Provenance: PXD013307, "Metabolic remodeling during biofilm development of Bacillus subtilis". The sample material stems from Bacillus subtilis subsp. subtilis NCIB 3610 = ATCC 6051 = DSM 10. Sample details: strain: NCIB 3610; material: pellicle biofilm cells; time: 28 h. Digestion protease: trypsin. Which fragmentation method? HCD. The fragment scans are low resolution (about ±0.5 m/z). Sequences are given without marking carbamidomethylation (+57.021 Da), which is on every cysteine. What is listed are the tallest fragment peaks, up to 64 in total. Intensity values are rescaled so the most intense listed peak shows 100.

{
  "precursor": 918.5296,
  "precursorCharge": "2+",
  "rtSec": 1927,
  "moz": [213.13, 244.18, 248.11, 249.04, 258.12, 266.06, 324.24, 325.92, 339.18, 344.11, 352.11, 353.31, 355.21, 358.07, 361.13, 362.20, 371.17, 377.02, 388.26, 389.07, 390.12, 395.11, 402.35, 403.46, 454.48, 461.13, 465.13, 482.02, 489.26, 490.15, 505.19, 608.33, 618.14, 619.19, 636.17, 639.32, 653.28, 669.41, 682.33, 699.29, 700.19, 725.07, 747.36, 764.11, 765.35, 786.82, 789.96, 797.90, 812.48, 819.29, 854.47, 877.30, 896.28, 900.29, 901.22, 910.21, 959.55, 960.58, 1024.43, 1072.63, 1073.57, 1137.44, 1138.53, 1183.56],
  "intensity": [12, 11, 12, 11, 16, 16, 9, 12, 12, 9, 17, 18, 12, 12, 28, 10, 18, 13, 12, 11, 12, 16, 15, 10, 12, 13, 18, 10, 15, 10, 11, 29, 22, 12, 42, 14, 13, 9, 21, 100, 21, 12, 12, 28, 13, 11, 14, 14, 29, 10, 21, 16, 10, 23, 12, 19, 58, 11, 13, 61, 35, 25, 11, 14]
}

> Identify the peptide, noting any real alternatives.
{"KLEQHQLFIPLKGER": "very high, 99%"}

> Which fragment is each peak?
344.11 y3-NH3
361.13 y3
371.17 b3
489.26 y4
608.33 a5
636.17 b5
669.41 y11++
682.33 y6-NH3
699.29 y6
700.19 y6 13C
747.36 b6-NH3
797.90 y13++
812.48 y7
854.47 y14++
959.55 y8
960.58 y8 13C
1024.43 b8
1072.63 y9
1073.57 y9 13C

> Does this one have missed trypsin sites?
Yes: after K1 and K12 (2 in all).